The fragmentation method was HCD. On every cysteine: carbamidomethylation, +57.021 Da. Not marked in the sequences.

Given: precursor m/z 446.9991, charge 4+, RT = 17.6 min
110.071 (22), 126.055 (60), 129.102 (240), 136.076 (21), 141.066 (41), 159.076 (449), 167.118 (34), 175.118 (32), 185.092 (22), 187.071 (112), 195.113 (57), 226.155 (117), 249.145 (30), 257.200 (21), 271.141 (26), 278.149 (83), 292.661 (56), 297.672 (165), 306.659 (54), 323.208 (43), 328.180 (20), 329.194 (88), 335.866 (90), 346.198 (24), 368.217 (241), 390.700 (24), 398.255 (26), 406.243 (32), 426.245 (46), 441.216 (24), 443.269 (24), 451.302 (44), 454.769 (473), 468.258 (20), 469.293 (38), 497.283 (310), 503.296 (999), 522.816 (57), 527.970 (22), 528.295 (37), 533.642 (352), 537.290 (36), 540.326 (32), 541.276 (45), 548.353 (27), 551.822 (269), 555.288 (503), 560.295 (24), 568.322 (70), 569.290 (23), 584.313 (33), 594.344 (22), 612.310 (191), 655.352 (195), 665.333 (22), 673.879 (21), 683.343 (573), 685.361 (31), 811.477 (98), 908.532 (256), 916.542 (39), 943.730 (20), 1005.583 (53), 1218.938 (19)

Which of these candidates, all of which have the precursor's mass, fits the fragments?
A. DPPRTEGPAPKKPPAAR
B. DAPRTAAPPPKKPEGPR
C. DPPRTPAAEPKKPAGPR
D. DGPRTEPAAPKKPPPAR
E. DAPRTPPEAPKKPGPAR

Option B. How many b and y ions match? 1 for A, 21 for B, 4 for C, 1 for D and 7 for E.

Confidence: high, 99%
Fragment assignments: 159.076 = a2, 167.118 = internal PP-CO, 175.118 = y1, 187.071 = b2, 195.113 = internal PP, 226.155 = internal PK, 271.141 = b5 2+, 278.149 = y5 2+, 306.659 = b6 2+, 323.208 = internal PPK, 329.194 = y3, 335.866 = y9 3+, 368.217 = y10 3+, 390.700 = b8 2+, 406.243 = y7 2+, 426.245 = internal APRT, 451.302 = internal PPKK, 454.769 = y8 2+, 497.283 = internal PRTAA, 503.296 = y9 2+, 533.642 = y15 3+, 541.276 = b5, 548.353 = internal PPPKK, 551.822 = y10 2+, 555.288 = y5, 584.313 = a6, 612.310 = b6, 655.352 = a7, 665.333 = b7-H2O, 683.343 = b7, 811.477 = y7, 908.532 = y8, 1005.583 = y9